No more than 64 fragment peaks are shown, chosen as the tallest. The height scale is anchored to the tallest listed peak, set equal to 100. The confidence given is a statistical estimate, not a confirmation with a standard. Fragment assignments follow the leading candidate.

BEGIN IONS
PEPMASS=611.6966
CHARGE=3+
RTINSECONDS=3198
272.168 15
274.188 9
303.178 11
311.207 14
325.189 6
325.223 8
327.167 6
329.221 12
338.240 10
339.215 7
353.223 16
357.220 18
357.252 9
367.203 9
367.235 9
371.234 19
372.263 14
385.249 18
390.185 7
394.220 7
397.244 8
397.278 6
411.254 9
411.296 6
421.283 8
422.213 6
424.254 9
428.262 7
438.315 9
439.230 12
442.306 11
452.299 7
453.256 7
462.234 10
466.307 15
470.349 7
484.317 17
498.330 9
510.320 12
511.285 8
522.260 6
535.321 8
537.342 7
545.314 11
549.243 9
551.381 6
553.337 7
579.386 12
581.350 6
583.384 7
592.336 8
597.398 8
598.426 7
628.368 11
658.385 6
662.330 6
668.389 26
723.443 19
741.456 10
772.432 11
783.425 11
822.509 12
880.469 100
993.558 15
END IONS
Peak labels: 880.469 -> y8+, 668.389 -> y6+, 723.443 -> b8-H2O+, 371.234 -> b4+, 385.249 -> internal-IGTL, 484.317 -> b5+, 353.223 -> b4-H2O+, 466.307 -> b5-H2O+, 993.558 -> y9+, 822.509 -> b9-H2O+, 510.320 -> y4+, 579.386 -> b6-H2O+, 783.425 -> y7+, 741.456 -> b8+, 274.188 -> y2+, 411.254 -> y3+, 597.398 -> b6+, 394.220 -> y3-NH3+
Call: VIGTLLGSVLPDGTVHVR - 99%
Modified residues: none
Formula: C82H141N23O24
Calculated mass: 1832.0520 Da
Error: +8.7 ppm
Share of listed intensity explained: 45%
Backbone bonds with an ion: 11 of 17
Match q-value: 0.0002
Source protein: Eukaryotic translation initiation factor 3 subunit F (LOC123401973, F2D4I8)
Location: 51-68
Organism: Hordeum vulgare
Observed mass: 1832.068 Da

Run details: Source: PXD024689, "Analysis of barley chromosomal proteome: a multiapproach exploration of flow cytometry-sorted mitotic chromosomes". Species sampled: Hordeum vulgare. Formaldehyde-fixed flow-sorted chromosomes were decrosslinked by heat, DNA digested by nuclease, proteins digested with trypsin in-gel or in-solution, peptides fractionated by SCX or reversed-phase microgradient, then nanoLC-MS/MS on a maXis UHR-Q-TOF, top-5 data-dependent CID. Conditions of this sample: strain: Morex. Protein digestion was performed with trypsin. Which instrument? maXis.